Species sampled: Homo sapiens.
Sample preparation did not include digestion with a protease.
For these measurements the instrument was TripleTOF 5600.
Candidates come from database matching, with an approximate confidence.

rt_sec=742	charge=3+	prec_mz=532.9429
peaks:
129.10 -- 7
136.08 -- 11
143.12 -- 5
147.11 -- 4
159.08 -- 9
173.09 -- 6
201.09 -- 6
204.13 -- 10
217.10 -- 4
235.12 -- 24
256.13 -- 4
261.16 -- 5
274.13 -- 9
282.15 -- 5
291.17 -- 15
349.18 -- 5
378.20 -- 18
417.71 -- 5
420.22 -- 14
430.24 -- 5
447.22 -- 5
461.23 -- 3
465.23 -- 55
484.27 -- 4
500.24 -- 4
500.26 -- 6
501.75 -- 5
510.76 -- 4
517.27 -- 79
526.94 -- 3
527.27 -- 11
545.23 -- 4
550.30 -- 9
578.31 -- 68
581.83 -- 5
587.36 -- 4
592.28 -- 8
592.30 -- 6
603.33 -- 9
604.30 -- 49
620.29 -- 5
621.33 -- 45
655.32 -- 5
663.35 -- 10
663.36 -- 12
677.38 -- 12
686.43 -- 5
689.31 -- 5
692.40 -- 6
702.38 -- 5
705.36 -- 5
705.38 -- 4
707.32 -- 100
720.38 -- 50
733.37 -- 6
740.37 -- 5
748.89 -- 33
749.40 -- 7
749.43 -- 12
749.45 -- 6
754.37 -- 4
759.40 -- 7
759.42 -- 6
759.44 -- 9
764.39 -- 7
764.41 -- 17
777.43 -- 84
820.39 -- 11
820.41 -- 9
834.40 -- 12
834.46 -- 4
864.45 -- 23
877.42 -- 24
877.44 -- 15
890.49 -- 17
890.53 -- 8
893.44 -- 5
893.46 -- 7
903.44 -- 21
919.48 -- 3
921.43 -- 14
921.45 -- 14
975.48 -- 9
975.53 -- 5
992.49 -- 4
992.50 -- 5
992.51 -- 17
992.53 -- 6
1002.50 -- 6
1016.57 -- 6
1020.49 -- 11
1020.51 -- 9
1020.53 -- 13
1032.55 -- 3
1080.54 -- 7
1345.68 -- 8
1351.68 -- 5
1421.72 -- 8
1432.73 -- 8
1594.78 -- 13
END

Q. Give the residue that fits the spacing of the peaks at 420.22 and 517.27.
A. Here the gap is 97.05, a match for proline (P) with its residue mass of 97.05.

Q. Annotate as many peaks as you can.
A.
707.32 → y7
777.43 → b8
517.27 → y5
604.30 → y6
621.33 → b6
235.12 → b2
877.42 → y9
420.22 → y4
749.43 → a8
820.39 → y8
603.33 → b6-H2O
550.30 → b5
1345.68 → y14-NH3
1080.54 → b11
759.42 → b8-H2O
349.18 → y3
484.27 → internal-PTTLA
256.13 → internal-SPA
526.94 → p-H2O^3+

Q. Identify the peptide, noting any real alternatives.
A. HPTTLAVGICSPASRS [99%]
Likely interfering peptide: TGNYRIESVLSSSGK/3 at m/z 533.28, with y1 147.11, b2 159.08, y2 204.13, y3 291.17, y4 378.20, y5 465.23, y6 578.31, y7 677.38, y8 764.41, b7 834.40, b8 921.43, b9 1020.51